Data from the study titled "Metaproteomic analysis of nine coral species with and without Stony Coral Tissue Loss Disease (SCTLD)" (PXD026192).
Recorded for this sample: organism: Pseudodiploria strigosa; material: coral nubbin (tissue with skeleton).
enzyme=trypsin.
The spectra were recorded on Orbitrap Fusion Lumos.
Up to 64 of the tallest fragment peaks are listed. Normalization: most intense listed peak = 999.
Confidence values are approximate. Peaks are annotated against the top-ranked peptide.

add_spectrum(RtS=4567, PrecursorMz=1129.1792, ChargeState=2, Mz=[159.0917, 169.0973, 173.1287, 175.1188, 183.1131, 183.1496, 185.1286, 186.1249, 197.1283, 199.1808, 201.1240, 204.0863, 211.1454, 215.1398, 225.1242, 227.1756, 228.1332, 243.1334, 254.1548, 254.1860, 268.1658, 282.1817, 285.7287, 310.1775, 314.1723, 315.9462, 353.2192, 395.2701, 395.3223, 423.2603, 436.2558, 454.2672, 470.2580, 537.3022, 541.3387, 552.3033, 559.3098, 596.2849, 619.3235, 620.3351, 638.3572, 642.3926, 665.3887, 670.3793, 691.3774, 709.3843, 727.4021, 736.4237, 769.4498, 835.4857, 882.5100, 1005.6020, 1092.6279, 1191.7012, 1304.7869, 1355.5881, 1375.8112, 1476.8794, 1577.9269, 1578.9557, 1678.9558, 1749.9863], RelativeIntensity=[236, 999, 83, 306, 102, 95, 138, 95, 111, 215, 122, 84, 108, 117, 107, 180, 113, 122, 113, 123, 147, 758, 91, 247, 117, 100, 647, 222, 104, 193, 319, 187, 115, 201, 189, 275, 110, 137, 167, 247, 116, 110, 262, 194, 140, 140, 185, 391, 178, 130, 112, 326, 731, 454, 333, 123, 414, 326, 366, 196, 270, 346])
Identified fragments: 310.1775 (y2) | 423.2603 (y3) | 552.3033 (y4) | 665.3887 (y5) | 736.4237 (y6) | 835.4857 (y7) | 1005.6020 (y9) | 1092.6279 (y10) | 1191.7012 (y11) | 1304.7869 (y12) | 1375.8112 (y13) | 1476.8794 (y14) | 1577.9269 (y15) | 1678.9558 (y16) | 1749.9863 (y17) | 227.1756 (b2) | 395.2701 (b4) | 199.1808 (a2) | 169.0973 (internal PA) | 183.1496 (internal IP-CO) | 185.1286 (internal AI) | 211.1454 (internal IP) | 215.1398 (internal LE-CO) | 225.1242 (internal LE-H2O) | 243.1334 (internal LE) | 282.1817 (internal IPA) | 314.1723 (internal ALE) | 353.2192 (internal PAIA) | 454.2672 (internal PAIAT)
Best match: IIPAIATTTALVSGLVALELYK (0.99)
Calculated monoisotopic mass: 2256.3345 Da | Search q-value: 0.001 | Measured neutral mass: 2256.344 Da